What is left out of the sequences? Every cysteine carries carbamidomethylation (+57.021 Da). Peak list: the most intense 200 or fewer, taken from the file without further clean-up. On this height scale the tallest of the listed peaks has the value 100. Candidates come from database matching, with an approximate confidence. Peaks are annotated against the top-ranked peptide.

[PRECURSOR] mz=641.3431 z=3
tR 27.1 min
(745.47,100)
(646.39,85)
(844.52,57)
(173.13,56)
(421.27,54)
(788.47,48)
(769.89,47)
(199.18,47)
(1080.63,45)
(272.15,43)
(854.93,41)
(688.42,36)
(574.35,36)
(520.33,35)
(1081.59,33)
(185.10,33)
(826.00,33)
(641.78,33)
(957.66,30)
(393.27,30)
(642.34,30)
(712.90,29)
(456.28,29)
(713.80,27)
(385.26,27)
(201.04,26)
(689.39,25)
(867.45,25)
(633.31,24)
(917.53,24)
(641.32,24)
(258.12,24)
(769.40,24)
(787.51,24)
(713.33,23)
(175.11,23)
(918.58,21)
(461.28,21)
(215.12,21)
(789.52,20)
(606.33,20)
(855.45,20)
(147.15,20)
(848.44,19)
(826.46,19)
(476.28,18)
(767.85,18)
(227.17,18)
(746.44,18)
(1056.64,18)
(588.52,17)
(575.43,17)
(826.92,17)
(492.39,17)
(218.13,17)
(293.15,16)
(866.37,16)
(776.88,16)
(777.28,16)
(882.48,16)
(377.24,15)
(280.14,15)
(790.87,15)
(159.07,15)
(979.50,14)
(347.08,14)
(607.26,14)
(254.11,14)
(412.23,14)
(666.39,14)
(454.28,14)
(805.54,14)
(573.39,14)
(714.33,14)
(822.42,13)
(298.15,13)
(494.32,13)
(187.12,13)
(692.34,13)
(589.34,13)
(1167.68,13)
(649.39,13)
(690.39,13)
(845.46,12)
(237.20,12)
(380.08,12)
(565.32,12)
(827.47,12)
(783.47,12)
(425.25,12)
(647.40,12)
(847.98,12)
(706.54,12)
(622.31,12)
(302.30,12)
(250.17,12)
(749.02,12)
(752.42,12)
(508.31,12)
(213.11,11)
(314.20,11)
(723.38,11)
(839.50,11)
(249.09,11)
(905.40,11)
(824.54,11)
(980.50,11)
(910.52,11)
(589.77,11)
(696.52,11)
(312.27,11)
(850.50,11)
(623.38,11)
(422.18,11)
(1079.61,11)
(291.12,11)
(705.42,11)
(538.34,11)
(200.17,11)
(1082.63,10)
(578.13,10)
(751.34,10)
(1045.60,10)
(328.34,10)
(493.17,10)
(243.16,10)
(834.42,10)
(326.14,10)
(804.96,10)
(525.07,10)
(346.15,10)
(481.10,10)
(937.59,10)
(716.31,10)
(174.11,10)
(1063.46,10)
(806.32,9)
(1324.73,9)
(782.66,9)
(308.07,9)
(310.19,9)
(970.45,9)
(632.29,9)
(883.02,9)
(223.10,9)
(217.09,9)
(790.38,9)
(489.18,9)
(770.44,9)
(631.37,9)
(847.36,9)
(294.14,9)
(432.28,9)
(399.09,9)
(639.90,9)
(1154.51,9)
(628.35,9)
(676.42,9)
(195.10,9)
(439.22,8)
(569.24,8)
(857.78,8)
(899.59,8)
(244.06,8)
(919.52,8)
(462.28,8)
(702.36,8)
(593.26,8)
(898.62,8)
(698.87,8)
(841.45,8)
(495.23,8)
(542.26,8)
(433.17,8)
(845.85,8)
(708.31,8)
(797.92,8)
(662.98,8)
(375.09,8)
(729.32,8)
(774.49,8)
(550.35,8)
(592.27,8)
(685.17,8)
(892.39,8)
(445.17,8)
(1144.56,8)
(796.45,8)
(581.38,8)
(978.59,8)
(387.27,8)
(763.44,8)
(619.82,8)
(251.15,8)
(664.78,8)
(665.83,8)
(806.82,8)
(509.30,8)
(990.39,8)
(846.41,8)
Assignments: y1 (147.15) | y2 (218.13) | y3 (347.08) | y4 (461.28) | y5 (574.35) | y7 (788.47) | y8 (917.53) | y9 (1045.60) | y12 2+ (712.90) | y13 2+ (769.89) | y14 2+ (826.00) | y15 2+ (882.48) | b2 (159.07) | b3 (272.15) | b4 (385.26) | y4 M+1 (462.28) | y5 M+1 (575.43) | y7 M+1 (789.52)
Sequence: SAILITYDKEDVINEAK
Reliability: 99%
Error: +1.6 ppm
Bond coverage: 12 of 16
Organism: Nitrosopumilus maritimus
Precursor neutral mass: 1921.007 Da

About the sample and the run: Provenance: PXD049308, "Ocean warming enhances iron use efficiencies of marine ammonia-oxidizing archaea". Origin (species): Nitrosopumilus maritimus SCM1. Sample conditions: strain: SCM1; material: whole cells; medium: trace metal clean medium with 1 mM ammonia. Protein digestion was performed with trypsin. Note that the instrument was Orbitrap Fusion. Fragment m/z values are accurate only to about 0.5.